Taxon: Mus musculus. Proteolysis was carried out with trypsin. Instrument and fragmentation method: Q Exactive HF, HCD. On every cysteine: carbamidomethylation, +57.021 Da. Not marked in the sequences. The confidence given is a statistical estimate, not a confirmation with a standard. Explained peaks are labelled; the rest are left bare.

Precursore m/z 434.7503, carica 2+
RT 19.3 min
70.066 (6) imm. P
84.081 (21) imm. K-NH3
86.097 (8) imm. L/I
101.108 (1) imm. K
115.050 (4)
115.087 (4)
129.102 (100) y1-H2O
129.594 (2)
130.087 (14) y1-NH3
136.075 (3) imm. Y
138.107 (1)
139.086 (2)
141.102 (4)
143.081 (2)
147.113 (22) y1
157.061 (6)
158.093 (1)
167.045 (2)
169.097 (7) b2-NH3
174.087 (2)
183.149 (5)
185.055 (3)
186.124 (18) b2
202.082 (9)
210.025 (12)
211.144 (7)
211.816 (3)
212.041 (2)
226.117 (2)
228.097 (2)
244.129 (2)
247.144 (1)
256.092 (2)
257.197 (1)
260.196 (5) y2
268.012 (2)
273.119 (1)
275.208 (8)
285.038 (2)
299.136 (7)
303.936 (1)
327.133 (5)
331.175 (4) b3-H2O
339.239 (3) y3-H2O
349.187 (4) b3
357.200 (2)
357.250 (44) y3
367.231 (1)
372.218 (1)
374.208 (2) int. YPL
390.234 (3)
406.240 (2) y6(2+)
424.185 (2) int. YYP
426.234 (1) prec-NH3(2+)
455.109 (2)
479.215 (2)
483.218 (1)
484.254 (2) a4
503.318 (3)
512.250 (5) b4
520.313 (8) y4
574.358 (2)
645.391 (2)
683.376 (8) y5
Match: GKYYPLK (99%)
Modified residues: none; Explained intensity: 69%; Bond coverage: 6 of 6; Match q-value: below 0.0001; Source protein: Creatine kinase M-type (Ckm, P07310); Residues: 171-177; Neutral mass: 867.486 Da; Order taken from the database: none